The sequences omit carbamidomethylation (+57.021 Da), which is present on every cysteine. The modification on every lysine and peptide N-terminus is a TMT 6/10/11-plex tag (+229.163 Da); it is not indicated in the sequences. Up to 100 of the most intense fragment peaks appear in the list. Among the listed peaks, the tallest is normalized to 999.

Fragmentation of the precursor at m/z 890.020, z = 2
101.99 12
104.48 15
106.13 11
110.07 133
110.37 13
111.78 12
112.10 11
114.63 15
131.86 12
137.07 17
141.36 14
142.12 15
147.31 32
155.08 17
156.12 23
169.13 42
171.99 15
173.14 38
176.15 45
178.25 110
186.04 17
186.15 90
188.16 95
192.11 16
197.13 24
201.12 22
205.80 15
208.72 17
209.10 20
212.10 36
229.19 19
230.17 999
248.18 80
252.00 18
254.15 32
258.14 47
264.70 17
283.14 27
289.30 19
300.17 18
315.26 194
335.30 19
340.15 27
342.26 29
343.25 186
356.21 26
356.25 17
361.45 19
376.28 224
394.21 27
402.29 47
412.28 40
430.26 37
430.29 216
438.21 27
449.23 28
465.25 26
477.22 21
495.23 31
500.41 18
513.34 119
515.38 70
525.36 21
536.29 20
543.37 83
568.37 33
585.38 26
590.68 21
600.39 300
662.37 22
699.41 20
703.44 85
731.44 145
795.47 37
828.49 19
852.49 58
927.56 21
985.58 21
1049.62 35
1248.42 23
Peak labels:
  376.28 y1
  513.34 y2
  795.47 y5
  852.49 y6
  343.25 b1
  430.29 b2
  543.37 b3
  600.39 b4
  731.44 b5
  828.49 b6
  927.56 b7
  412.28 b2-H2O
  525.36 b3-H2O
  315.26 a1
  402.29 a2
  515.38 a3
  703.44 a5
  197.13 int(PV)
  201.12 int(SL)
  209.10 int(AH)
  212.10 int(PN)
  254.15 int(PVG)
  258.14 int(SLG)
  283.14 int(PNA)
  465.25 int(PVGPN)
  536.29 int(PVGPNA)
  110.07 Imm-H
  230.17 whole tag
Sequence: ISLGMPVGPNAHK (firm)
Share of listed intensity explained: 70%
Backbone bonds with an ion: 10 of 12
Protein: Splicing factor 3B subunit 2 (SF3B2, Q13435)

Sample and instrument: This sample is of Homo sapiens origin. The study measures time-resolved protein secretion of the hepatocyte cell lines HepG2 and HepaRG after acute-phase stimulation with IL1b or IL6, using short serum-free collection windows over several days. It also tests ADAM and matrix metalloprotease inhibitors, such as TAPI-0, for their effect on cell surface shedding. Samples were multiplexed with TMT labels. The sample: material: secretome (cell culture supernatant). Digestion protease: trypsin. Instrument = Q Exactive.